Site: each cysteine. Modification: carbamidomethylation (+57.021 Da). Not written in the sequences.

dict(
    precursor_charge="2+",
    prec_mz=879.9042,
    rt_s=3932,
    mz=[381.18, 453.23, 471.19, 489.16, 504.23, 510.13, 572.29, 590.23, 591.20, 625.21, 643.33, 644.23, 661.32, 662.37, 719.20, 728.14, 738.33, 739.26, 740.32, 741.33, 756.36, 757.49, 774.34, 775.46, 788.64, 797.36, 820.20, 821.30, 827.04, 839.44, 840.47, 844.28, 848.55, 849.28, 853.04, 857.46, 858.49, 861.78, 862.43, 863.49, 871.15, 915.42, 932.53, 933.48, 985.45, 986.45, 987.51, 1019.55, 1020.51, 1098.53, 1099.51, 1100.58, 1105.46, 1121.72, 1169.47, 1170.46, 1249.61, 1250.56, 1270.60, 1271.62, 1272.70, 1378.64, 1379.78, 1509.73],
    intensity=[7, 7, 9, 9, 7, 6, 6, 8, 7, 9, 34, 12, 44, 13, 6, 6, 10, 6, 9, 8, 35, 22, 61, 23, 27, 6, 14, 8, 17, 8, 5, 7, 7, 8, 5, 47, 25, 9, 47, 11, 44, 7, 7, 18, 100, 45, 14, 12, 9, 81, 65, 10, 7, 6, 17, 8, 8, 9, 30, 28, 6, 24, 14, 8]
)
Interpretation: GGTSSVTALTGSTEESQF 0.90
Modified residues: none; Theoretical neutral mass: 1757.7956 Da; Mass error: -1.0 ppm; Matched intensity: 73%; Bond coverage: 8 of 17; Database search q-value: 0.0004; Protein: Isocitrate lyase (aceA, P0A9G6); Location: 417-434; Cleavage: one end was not made by the enzyme; Residues whose order the peaks leave open: G1-V6, T10-G11, T13-E14, S16-F18
Peak identities:
| m/z | ion |
|---|---|
| 985.45 | y9 |
| 1098.53 | y10 |
| 1099.51 | y10 M+1 |
| 774.34 | b9 |
| 857.46 | b10-H2O |
| 986.45 | y9 M+1 |
| 871.15 | precursor-H2O++ |
| 661.32 | b8 |
| 756.36 | b9-H2O |
| 643.33 | b8-H2O |
| 1270.60 | y12 |
| 1271.62 | y12 M+1 |
| 858.49 | b10-H2O M+1 |
| 1378.64 | b15 |
| 775.46 | b9 M+1 |
| 757.49 | b9-H2O M+1 |
| 1169.47 | y11 |
| 1379.78 | b15 M+1 |
| 662.37 | b8 M+1 |
| 644.23 | b8-H2O M+1 |
| 1019.55 | b12 |
| 471.19 | b6-H2O |
| 740.32 | y6 |
| 489.16 | b6 |
| 1020.51 | b12 M+1 |
| 1170.46 | y11 M+1 |
| 1249.61 | b14 |
| 590.23 | b7 |
| 915.42 | b11-NH3 |
| 381.18 | y3 |
| 932.53 | b11 |
| 572.29 | b7-H2O |
| 510.13 | y4 |

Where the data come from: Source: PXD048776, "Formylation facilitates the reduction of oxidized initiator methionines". The origin of the sample is Escherichia coli. The peptides result from digestion with trypsin. Acquired with CID fragmentation. Fragment m/z values are accurate only to about 0.5.